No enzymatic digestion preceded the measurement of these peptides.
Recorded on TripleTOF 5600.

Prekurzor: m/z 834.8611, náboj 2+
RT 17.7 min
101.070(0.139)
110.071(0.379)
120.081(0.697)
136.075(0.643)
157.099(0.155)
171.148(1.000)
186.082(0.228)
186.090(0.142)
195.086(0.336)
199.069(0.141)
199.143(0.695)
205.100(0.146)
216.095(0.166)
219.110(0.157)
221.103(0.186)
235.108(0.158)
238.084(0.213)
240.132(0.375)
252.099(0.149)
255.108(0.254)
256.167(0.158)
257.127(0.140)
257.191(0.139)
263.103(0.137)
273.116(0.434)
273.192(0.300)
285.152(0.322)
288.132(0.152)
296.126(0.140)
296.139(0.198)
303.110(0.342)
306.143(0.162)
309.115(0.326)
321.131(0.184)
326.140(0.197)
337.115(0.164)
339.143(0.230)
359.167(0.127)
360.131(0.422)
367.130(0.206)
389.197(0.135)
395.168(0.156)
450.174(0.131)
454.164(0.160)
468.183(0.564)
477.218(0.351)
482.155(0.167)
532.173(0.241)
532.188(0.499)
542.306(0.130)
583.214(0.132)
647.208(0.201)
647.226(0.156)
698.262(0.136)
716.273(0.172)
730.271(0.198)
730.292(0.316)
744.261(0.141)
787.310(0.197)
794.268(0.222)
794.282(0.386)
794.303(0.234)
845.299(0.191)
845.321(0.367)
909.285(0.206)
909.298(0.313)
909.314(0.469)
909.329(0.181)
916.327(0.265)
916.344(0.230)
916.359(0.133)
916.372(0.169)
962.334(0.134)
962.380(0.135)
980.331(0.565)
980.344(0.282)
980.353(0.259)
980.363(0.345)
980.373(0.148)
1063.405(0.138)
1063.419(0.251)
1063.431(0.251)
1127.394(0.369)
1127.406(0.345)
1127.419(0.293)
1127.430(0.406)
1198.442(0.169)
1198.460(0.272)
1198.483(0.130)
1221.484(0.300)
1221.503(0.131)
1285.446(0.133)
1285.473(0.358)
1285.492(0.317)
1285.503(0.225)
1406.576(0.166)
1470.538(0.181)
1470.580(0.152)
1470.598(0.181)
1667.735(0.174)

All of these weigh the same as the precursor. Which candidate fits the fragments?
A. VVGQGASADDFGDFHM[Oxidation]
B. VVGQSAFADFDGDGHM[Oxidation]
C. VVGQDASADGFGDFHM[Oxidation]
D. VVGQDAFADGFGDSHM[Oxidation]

Best fit: B
Matched b and y ions stand at 6 for A, 14 for B, 6 for C and 5 for D.

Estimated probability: 0.95
Other contenders: VVGQSAFADFDGDGH[Oxidation]M 0.05
Assignments for the first candidate: 101.07 [Q immonium], 110.07 [H immonium], 120.08 [F immonium], 171.15 [a2], 199.14 [b2], 255.11 [internal-GQS-18], 256.17 [b3], 273.12 [internal-GQS], 285.15 [internal-VGQ], 288.13 [internal-SAF-18], 296.14 [y3-64], 303.11 [y2], 306.14 [internal-SAF], 360.13 [y3], 367.13 [internal-GDGH], 468.18 [y5-64], 532.19 [y5], 542.31 [b6], 583.21 [y6-64], 647.21 [y6], 698.26 [y13-18^2], 730.27 [y7-64], 794.28 [y7], 845.30 [y8-64], 909.30 [y8], 916.34 [y9-64], 962.33 [y9-18], 980.34 [y9], 1063.41 [y10-64], 1127.41 [y10], 1198.44 [y11], 1221.48 [y12-64], 1285.47 [y12], 1406.58 [y14-64], 1470.58 [y14]